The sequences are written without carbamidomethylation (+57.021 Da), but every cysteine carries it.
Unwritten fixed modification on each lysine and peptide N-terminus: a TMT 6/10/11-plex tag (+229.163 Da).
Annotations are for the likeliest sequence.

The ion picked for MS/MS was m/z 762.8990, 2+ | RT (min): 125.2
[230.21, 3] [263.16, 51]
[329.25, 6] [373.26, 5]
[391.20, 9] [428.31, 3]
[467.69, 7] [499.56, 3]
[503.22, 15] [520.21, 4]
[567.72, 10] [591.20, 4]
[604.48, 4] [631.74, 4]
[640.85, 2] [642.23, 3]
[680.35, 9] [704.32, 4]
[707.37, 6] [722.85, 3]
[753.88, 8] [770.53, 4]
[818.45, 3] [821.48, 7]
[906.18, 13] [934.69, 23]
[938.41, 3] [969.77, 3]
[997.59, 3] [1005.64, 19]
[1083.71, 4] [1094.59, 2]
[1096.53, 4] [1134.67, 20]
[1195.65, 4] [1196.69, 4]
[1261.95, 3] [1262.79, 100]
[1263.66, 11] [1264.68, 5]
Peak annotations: y2 +PF = 263.16 | y3 +Q = 391.20 | y4 +E = 520.21 | y6 +LA = 704.32 | y7 +N = 818.45 | b4 = 707.37 | b5 +N = 821.48 | b6 +L = 934.69 | b7 +A = 1005.64 | b8 +E = 1134.67 | b9 +Q = 1262.79 | y3-H2O = 373.26 | y4-NH3 = 503.22 | prec-H2O++ = 753.88 | b9 isotope = 1263.66
Peptide: YTNVNLAEQPF
How sure: secure, 99%
Mods: only the fixed ones
Chemical formula: C67[13C]4H106N15[15N]O21
Theoretical neutral mass: 1523.7823 Da
Intensity explained: 71%
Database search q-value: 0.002
Measured neutral mass: 1523.783 Da
Termini: one end was not made by the enzyme

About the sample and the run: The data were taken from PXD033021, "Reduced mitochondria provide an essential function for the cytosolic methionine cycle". Organism: Paratrimastix pyriformis. Experimental condition: material: cells; tmt channels: differential centrifugation subcellular fractions (LOPIT). Digestion enzyme: trypsin. Peptides were fragmented with CID and the spectra were recorded on Orbitrap Fusion. Fragment m/z values are accurate only to about 0.5.